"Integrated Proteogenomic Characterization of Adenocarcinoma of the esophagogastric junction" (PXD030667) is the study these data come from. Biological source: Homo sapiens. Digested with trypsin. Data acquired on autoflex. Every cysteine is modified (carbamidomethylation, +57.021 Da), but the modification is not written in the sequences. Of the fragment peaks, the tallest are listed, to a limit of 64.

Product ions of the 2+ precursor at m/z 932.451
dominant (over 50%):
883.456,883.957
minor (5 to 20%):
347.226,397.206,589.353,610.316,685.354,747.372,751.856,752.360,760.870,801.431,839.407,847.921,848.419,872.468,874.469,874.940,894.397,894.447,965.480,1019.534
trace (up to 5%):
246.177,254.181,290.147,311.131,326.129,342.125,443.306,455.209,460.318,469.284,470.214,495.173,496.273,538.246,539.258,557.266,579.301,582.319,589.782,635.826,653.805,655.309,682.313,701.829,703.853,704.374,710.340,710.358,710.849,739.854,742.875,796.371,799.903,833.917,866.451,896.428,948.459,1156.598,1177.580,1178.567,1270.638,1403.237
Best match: VS(ph)LDVNHFAPDELTVK
Estimated probability: 99%
Modifications: phosphorylation on S2; Molecular formula: C80H127N20O29P; Calculated mass: 1862.8815 Da; Source protein: Heat shock protein beta-1 (HSPB1, P04792); Residues: 97-112; Protein's organism: Homo sapiens; Neutral mass: 1862.887 Da
Fragment ions:
ion	m/z
y2	246.18
PDE internal	342.13
y3	347.23
b4-H3PO4	397.21
PDEL internal	455.21
NHFA internal	470.21
b5-H3PO4	496.27
y5	589.35
b6-H3PO4	610.32
y11 2+	635.83
b12-H3PO4 2+	653.81
y12 2+	685.35
y6	704.37
b13-H3PO4 2+	710.34
y13 2+	742.88
b7-H3PO4	747.37
b14-H3PO4 2+	760.87
y7	801.43
y15-H3PO4 2+	833.92
y8	872.47
prec-H3PO4 2+	883.46
prec-H3PO4 2+ 13C	883.96
b8-H3PO4	894.45
b9-H3PO4	965.48
y9	1019.53
y10	1156.60
y11	1270.64